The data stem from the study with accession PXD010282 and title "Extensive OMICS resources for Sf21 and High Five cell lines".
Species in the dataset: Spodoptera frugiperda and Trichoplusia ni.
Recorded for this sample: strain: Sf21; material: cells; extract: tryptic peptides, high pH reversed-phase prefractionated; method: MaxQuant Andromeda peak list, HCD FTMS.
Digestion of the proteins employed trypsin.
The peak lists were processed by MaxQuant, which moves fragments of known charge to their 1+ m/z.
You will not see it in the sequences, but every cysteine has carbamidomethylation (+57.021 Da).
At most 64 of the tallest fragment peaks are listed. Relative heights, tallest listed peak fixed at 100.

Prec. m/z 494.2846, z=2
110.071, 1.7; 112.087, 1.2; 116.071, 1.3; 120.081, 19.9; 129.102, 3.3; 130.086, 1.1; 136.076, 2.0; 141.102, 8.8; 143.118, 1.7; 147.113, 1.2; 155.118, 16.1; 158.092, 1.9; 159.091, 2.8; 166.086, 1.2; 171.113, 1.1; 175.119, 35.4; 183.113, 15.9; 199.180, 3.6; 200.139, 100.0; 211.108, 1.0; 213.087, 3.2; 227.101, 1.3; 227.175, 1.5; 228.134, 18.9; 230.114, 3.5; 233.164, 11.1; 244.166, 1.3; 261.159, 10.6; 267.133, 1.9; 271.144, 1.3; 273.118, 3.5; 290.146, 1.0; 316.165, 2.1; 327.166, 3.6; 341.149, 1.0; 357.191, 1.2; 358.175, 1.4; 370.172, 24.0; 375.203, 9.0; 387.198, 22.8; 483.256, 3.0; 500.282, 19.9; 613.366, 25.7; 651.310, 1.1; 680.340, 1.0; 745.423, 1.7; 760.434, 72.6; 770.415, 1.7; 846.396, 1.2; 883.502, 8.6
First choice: NIFIIPDR
How sure: 99%
Mods: none
Chemical formula: C46H74N12O12
Calculated monoisotopic mass: 986.5549 Da
Error: -0.3 ppm
Precursor neutral mass: 986.555 Da
Ion assignments:
200.139 a2+
760.434 y6+
175.119 y1+
613.366 y5+
370.172 y3-NH3+
387.198 y3+
500.282 y4+
120.081 imm. F
228.134 b2+
233.164 internal-IF-CO
261.159 internal-IF
375.203 b3+
199.180 internal-II-CO
273.118 y2-NH3+
213.087 internal-PD
483.256 y4-NH3+
158.092 y1-NH3+
227.175 internal-II
358.175 b3-NH3+
357.191 b3-H2O+
112.087 imm. R-NH3
290.146 y2+
211.108 b2-NH3+